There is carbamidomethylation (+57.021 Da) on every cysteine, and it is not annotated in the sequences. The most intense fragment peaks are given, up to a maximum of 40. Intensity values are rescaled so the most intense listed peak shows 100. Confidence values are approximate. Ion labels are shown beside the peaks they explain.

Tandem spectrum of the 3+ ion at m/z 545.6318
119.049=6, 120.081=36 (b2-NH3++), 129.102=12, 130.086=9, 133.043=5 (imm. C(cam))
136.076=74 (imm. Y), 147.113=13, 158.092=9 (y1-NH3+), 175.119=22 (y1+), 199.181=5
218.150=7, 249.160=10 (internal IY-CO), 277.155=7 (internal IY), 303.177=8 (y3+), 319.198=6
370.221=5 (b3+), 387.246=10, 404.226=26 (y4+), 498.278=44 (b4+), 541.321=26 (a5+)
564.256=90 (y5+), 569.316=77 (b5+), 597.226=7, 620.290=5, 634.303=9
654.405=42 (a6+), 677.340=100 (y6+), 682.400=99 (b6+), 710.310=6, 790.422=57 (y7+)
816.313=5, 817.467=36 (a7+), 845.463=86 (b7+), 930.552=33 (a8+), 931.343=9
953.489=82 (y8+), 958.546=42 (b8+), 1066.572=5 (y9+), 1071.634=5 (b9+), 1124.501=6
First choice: RVNQAIYLLCTGAR
Reliability: confident
Could also be: -
Modified residues: only the fixed ones | Chemical formula: C70H119N23O20S | Error: +0.8 ppm | Matched intensity: 90% | Bond coverage: 10 of 13 | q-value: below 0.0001 | Precursor neutral mass: 1633.874 Da | Residues whose order the peaks leave open: R1-N3, G12-A13

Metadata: Organism(s): Schistosoma mansoni. The sample: material: esophageal fragment; time: adult, 45 days after mouse infection. Digested with trypsin.